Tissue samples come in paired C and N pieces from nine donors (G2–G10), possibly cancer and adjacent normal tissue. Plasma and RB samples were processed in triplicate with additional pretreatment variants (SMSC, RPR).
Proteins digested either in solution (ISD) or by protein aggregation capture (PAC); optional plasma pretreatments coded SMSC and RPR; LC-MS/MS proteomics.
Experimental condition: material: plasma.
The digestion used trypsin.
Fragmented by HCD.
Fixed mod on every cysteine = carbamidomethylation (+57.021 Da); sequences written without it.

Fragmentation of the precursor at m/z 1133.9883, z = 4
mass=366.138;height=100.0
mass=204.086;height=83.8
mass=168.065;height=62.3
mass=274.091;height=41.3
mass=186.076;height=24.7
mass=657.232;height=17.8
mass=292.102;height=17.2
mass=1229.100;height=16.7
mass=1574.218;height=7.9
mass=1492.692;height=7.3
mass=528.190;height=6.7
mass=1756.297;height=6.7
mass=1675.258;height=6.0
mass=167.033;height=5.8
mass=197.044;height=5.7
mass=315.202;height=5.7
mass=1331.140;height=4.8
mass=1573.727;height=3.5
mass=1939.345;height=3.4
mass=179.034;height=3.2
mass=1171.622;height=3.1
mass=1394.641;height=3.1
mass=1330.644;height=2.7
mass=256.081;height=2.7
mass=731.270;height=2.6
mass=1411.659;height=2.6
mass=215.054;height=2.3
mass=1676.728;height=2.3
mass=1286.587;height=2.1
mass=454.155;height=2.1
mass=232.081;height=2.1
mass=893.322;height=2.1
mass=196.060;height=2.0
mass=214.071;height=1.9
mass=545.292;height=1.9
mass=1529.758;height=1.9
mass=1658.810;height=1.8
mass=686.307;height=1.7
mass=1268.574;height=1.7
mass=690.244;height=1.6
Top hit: no reliable match